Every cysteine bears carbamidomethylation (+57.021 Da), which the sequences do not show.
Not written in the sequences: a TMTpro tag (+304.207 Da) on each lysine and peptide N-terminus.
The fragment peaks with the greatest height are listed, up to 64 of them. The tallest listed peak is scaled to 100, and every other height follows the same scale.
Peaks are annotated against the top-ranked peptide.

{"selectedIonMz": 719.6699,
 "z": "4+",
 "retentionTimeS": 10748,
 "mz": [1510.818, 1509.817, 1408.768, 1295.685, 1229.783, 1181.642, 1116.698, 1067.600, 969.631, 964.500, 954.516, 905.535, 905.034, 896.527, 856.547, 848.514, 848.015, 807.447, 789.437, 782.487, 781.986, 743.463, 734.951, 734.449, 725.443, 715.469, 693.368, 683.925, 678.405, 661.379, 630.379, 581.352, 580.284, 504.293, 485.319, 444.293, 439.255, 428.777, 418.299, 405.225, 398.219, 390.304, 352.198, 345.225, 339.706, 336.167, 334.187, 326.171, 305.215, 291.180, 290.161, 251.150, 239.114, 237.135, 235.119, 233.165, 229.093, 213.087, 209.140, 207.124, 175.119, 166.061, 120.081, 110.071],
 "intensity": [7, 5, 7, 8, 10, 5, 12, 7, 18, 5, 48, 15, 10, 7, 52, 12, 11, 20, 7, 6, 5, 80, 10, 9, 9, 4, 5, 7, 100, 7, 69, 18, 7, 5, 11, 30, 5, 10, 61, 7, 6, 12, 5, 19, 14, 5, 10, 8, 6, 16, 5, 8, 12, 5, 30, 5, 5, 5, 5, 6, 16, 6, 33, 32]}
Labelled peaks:
- imm(H), 110.071
- imm(F), 120.081
- y1, 175.119
- internal PH-CO, 207.124
- internal HV-CO, 209.140
- internal PD, 213.087
- internal NN, 229.093
- internal PH, 235.119
- internal HV, 237.135
- internal HT, 239.114
- internal LH, 251.150
- y5++, 291.180
- intact tag, 305.215
- internal PDL, 326.171
- internal PHV, 334.187
- y6++, 339.706
- y3, 345.225
- internal LHT, 352.198
- a1, 390.304
- internal FLH, 398.219
- internal PHVA, 405.225
- b1, 418.299
- internal PDLI, 439.255
- y4, 444.293
- internal PHVAV, 504.293
- y5, 581.352
- b3, 630.379
- y6-NH3, 661.379
- y6, 678.405
- b9++, 683.925
- a4, 715.469
- b10++, 734.449
- b10++ isotope, 734.951
- b4, 743.463
- b11-H2O++, 781.986
- b11-H2O++ isotope, 782.487
- y7-H2O, 789.437
- y7, 807.447
- b12++, 848.015
- b12++ isotope, 848.514
- b5, 856.547
- b13-NH3++, 896.527
- b13++, 905.034
- b13++ isotope, 905.535
- y8, 954.516
- b6, 969.631
- y9, 1067.600
- b7, 1116.698
- y10, 1181.642
- b8, 1229.783
- y11, 1295.685
- y12, 1408.768
- y13, 1509.817
- y13 isotope, 1510.818
Top candidate: LPDLIIFLHTLNNIFEPHVAVR [high, 99%]
PTMs: only the fixed ones
Calculated monoisotopic mass: 2874.6445 Da
Share of listed intensity explained: 93%
Cleavages seen: 19 of 21
Organism: Homo sapiens
Precursor neutral mass: 2874.650 Da

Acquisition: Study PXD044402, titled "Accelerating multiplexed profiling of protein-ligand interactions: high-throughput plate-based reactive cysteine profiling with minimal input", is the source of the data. organism=Homo sapiens. Sample details: strain: HEK293T; material: cell lysate; extract: DBIA-labelled cysteine peptides, streptavidin enrichment. The peptides result from digestion with trypsin. Note that the data were acquired on Orbitrap Eclipse with HCD fragmentation.